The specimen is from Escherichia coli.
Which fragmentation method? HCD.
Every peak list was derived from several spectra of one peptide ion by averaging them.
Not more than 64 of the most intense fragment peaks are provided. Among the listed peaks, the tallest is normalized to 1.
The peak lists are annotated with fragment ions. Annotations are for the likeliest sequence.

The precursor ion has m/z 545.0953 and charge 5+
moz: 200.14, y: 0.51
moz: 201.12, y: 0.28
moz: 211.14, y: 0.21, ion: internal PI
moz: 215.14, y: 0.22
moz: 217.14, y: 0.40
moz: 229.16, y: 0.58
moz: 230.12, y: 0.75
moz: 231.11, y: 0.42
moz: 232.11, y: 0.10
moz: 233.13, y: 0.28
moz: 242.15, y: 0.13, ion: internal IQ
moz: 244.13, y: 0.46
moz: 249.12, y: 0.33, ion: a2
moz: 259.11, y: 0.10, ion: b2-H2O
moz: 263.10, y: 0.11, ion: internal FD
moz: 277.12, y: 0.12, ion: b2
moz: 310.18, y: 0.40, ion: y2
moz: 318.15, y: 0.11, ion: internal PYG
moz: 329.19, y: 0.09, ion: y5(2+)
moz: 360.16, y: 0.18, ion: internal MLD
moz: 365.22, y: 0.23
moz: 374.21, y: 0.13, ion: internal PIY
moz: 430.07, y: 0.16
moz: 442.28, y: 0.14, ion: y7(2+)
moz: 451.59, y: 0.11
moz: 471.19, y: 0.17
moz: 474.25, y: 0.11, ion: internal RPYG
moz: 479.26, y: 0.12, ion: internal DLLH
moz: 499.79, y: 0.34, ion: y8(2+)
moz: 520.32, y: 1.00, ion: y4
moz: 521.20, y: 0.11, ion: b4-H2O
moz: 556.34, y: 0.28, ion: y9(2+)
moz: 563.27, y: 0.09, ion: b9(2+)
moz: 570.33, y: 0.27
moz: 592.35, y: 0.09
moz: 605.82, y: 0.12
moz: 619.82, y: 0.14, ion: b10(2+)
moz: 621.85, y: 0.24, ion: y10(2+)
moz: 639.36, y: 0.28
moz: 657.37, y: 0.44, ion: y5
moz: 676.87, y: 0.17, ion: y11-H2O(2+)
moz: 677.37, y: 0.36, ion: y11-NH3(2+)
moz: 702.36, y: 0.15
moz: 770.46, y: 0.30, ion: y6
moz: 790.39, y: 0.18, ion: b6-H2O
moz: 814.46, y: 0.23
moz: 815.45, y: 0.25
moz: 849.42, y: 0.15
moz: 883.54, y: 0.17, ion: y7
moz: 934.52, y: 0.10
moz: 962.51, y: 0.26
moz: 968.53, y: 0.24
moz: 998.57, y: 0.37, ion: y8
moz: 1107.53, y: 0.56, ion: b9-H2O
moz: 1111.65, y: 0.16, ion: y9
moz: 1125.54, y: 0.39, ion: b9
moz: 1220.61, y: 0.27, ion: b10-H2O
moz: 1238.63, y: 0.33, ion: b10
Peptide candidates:
* EFFDLRPYGLIQMLDLLHPIYK 99%
PTMs: none; Bond coverage: 11 of 21; Protein's organism: Escherichia coli